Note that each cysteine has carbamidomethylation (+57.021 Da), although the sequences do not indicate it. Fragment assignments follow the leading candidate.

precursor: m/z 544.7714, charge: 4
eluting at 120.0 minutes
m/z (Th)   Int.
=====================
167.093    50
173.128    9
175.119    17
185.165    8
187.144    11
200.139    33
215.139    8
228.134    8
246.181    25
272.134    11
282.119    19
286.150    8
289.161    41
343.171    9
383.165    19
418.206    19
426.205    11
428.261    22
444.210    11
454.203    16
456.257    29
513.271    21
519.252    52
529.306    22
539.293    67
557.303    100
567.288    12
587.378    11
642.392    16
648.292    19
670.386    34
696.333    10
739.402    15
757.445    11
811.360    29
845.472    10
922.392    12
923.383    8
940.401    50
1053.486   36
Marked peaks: no ion series assigned
Peptide candidates: no peptide assigned
Measured neutral mass: 2175.056 Da

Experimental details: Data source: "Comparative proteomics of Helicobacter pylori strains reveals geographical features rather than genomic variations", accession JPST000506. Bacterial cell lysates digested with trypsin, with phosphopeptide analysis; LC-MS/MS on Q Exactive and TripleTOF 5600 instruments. Recorded for this sample: organism: Helicobacter pylori. Proteins were digested with trypsin.